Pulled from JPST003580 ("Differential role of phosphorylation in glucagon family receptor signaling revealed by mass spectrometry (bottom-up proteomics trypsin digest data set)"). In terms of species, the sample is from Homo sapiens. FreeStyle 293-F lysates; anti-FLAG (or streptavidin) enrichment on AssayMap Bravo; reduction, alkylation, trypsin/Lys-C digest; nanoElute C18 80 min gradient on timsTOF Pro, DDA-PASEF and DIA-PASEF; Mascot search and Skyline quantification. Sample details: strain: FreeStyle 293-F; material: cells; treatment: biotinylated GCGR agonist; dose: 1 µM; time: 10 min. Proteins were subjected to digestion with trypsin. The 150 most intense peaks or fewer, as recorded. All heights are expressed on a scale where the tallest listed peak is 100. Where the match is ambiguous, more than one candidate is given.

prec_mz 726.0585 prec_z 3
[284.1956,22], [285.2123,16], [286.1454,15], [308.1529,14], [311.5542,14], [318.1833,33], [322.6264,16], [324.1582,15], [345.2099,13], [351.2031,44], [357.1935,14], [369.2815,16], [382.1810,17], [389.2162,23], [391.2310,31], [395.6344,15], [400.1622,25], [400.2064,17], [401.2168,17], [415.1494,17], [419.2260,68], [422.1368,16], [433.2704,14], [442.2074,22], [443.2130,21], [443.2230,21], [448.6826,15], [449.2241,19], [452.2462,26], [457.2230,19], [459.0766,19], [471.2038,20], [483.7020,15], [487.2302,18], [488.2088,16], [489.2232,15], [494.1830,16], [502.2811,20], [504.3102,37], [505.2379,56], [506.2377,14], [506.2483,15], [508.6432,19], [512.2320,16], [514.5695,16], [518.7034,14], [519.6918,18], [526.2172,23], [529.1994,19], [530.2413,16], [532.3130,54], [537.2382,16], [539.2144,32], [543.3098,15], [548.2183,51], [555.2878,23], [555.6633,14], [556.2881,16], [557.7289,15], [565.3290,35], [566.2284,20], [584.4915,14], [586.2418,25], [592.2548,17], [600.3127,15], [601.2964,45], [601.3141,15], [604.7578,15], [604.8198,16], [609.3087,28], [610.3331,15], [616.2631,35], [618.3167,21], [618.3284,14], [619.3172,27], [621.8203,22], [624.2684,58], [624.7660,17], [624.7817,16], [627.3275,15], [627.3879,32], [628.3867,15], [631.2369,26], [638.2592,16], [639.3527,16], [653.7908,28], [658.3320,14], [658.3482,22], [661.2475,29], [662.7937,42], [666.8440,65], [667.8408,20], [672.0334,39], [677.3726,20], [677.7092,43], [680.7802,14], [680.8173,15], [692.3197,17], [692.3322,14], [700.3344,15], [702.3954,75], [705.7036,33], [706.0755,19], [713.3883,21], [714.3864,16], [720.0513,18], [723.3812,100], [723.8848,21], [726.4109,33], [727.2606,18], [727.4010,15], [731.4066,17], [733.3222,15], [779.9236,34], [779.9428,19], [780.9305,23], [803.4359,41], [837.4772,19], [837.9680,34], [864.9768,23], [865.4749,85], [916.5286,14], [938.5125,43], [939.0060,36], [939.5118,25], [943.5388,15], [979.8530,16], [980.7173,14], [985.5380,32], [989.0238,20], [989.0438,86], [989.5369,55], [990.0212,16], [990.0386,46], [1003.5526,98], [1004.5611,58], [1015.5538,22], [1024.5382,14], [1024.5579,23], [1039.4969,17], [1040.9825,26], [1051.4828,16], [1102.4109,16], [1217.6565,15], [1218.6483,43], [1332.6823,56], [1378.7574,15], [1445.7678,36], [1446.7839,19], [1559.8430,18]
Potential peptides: {"[Carbamidomethyl]-AATFGLILDDVSLTHLTFGK": "long shot, 30%", "anything else": "likely, 70%"}
Fragment assignments: y3+ 351.2031, y4+ 452.2462, y5+ 565.3290, y6+ 702.3954, y7+ 803.4359, y8+ 916.5286, y9+ 1003.5526, y9++ 502.2811, y11+ 1217.6565, y12+ 1332.6823, y12++ 666.8440, y13+ 1445.7678, y13++ 723.3812, y14++ 779.9236, y16++ 864.9768, y17++ 938.5125, y18++ 989.0438, y19++ 1024.5579, b5+ 505.2379, b6+ 618.3167, b7+ 731.4066, y9-H2O+ 985.5380, y10-NH3++ 543.3098, y12-NH3++ 658.3320, y19-H2O++ 1015.5538, b5-H2O+ 487.2302, b6-H2O+ 600.3127, b7-H2O+ 713.3883, p-H2O+++ 720.0513, int. GLI 284.1956, int. TFGL 419.2260, int. LDDV 443.2130, b5+ isotope 506.2377, b7-H2O+ isotope 714.3864, y13++ isotope 723.8848, y17++ isotope 939.0060, y17++ 2nd isotope 939.5118, y18++ isotope 989.5369, y18++ 2nd isotope 990.0386, y9+ isotope 1004.5611